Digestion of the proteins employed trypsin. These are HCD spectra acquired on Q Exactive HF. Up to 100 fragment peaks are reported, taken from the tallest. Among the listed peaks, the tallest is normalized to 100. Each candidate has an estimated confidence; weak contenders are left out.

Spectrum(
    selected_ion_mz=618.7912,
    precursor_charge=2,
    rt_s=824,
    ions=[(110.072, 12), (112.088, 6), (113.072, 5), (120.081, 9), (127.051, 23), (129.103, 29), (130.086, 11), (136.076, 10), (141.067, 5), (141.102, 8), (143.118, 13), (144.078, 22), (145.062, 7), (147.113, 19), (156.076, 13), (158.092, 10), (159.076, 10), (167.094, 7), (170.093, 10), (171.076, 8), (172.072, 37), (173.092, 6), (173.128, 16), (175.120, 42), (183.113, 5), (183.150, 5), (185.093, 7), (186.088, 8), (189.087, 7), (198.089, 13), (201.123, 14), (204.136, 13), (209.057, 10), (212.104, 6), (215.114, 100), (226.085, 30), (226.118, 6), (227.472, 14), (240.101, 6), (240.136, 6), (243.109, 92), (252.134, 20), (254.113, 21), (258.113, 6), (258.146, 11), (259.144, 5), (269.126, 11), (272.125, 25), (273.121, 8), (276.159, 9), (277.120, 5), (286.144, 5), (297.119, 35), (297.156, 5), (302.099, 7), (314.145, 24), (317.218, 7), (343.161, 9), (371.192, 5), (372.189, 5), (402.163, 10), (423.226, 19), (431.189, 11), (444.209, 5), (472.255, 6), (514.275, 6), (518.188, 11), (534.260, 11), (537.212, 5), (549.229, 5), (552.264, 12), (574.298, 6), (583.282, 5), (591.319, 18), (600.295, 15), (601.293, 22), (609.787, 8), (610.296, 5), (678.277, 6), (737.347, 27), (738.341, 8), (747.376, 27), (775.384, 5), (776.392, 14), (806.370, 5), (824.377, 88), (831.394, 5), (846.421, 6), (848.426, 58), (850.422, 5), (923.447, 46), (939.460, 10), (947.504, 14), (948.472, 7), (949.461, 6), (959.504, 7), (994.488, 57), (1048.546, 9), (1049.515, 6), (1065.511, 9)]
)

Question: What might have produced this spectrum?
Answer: (+57.02)-NAAVSGQEFEK
Match probability: 85%
Other possibilities: something unlisted (15%)

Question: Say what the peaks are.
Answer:
147.113  y1
276.159  y2
423.226  y3
552.264  y4
737.347  y6
824.377  y7
923.447  y8
994.488  y9
1065.511  y10
172.072  b1
243.109  b2
314.145  b3
129.103  y1-18
130.086  y1-17
258.146  y2-18
534.260  y4-18
806.370  y7-18
226.085  b2-17
297.119  b3-17
144.078  a1
215.114  a2
609.787  precursor-18(2+)
127.051  internal SG-18
145.062  internal SG
158.092  internal GQ-28
186.088  internal GQ
273.121  internal SGQ
277.120  internal EF
372.189  internal VSGQ
402.163  internal SGQE
120.081  immonium F